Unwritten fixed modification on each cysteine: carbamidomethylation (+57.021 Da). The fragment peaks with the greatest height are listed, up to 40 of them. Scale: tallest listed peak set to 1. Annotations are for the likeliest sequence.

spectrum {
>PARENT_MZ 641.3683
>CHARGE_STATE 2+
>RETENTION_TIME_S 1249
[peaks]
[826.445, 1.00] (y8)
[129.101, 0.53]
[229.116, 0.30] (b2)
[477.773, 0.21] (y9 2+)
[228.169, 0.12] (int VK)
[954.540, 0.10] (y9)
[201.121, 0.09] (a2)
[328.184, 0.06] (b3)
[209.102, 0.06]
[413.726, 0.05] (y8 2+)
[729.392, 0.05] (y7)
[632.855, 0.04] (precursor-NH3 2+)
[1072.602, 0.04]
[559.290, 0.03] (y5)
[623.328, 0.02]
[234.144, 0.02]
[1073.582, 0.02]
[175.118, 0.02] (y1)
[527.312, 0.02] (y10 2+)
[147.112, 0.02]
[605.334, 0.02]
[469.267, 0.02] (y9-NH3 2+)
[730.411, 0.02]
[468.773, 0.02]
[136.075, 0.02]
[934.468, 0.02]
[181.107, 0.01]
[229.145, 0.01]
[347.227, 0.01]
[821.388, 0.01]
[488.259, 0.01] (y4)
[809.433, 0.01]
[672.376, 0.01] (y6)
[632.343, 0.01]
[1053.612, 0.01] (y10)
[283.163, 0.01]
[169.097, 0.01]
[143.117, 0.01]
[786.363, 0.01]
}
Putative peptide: DLVKPGLAANQR
Chance of being right: 99%
Competing matches: n/a
Mass error: +1.5 ppm | Cleavages seen: 8 of 11 | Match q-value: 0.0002 | Precursor neutral mass: 1280.722 Da

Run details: Peptides were produced with trypsin as the protease. Which instrument and fragmentation? Orbitrap Exploris 480 and HCD.